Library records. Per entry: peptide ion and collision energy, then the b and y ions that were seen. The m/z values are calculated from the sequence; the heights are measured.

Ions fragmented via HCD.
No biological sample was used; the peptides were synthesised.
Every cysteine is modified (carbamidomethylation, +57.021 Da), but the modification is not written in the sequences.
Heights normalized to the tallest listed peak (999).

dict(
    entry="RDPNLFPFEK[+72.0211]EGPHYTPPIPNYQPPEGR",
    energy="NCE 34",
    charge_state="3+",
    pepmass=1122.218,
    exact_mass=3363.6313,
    x=[175.119, 232.140, 272.135, 555.289, 682.852, 683.347, 743.383, 846.410, 868.923, 1000.979, 1057.506, 1267.643, 1364.696, 1465.743, 1502.727, 1502.735, 1628.807],
    height=[773, 163, 238, 325, 303, 177, 399, 272, 339, 141, 342, 233, 999, 222, 209, 209, 152],
    annotation=["y1", "y2", "b2", "y5", "y12++", "y6", "b6", "y7", "b14++", "b16++", "y9", "y11", "y12", "y13", "b12", "b25++", "y14"]
)

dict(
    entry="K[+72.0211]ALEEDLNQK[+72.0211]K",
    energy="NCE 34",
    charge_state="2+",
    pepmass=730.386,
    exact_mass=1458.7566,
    x=[147.113, 272.160, 347.229, 385.245, 475.287, 514.287, 589.330, 630.328, 643.330, 702.414, 758.357, 817.441, 871.441, 946.484, 985.484, 1075.527, 1113.542, 1188.611, 1259.648],
    height=[380, 919, 300, 906, 118, 169, 280, 49, 130, 260, 130, 245, 93, 443, 56, 481, 38, 690, 999],
    annotation=["y1", "b2", "y2", "b3", "y3", "b4", "y4", "y10++", "b5", "y5", "b6", "y6", "b7", "y7", "b8", "y8", "b9", "y9", "y10"]
)

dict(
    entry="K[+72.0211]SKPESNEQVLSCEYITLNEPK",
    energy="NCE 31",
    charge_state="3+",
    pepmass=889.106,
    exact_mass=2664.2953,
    x=[147.113, 244.166, 288.155, 365.193, 373.208, 416.250, 422.214, 486.735, 487.251, 550.765, 656.841, 700.357, 701.383, 729.378, 814.467, 843.421, 972.463, 977.530, 982.967, 1090.033, 1100.522, 1199.590, 1260.102, 1312.674],
    height=[571, 764, 244, 91, 73, 192, 120, 290, 564, 999, 12, 261, 725, 236, 307, 245, 389, 489, 68, 63, 226, 189, 37, 27],
    annotation=["y1", "y2", "b2", "b6++", "y3", "b3", "b7++", "b8++", "y4", "b9++", "b11++", "b12++", "y6", "b6", "y7", "b7", "b8", "y8", "b16++", "b18++", "b9", "b10", "b21++", "b11"]
)

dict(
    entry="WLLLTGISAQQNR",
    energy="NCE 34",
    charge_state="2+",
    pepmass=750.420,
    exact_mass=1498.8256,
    x=[175.119, 289.162, 300.171, 413.255, 545.279, 616.316, 703.348, 816.432, 873.454, 974.501, 1087.585, 1200.670, 1313.754],
    height=[588, 67, 789, 283, 68, 127, 438, 143, 671, 999, 699, 580, 88],
    annotation=["y1", "y2", "b2", "b3", "y4", "y5", "y6", "y7", "y8", "y9", "y10", "y11", "y12"]
)

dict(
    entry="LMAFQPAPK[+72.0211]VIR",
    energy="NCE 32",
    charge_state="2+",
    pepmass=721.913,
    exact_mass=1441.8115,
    x=[175.119, 245.132, 288.203, 316.169, 378.242, 387.271, 426.769, 463.237, 587.388, 591.296, 665.371, 684.440, 755.477, 759.386, 852.530, 856.439, 980.589, 1127.657, 1198.694, 1329.735],
    height=[100, 291, 27, 303, 4, 7, 67, 67, 8, 30, 1, 87, 27, 4, 999, 4, 130, 107, 82, 1],
    annotation=["y1", "b2", "y2", "b3", "y6++", "y3", "y7++", "b4", "y4", "b5", "y11++", "y5", "y6", "b7", "y7", "b8", "y8", "y9", "y10", "y11"]
)

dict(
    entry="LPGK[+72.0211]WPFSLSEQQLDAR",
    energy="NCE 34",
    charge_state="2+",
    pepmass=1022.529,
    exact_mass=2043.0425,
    x=[175.119, 211.144, 246.156, 268.166, 468.282, 474.267, 654.361, 730.384, 859.427, 946.459, 1059.543, 1146.575, 1293.643, 1390.696, 1576.775],
    height=[999, 91, 562, 75, 319, 30, 215, 99, 45, 161, 56, 195, 49, 788, 124],
    annotation=["y1", "b2", "y2", "b3", "b4", "y4", "b5", "y6", "y7", "y8", "y9", "y10", "y11", "y12", "y13"]
)

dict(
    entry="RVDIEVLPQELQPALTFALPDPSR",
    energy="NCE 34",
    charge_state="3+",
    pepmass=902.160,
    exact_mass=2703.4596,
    x=[175.119, 359.204, 371.204, 571.283, 590.322, 613.330, 684.367, 712.399, 755.405, 825.483, 902.004, 1003.521, 1050.594, 1116.605, 1179.637, 1274.687, 1284.695, 1292.721, 1420.779],
    height=[506, 934, 107, 336, 147, 161, 122, 256, 128, 999, 85, 195, 110, 130, 346, 279, 830, 143, 255],
    annotation=["y1", "y3", "b3", "y5", "b10++", "b5", "y6", "b6", "y7", "b7", "b16++", "y9", "b9", "y10", "b10", "y23++", "y12", "b11", "b12"]
)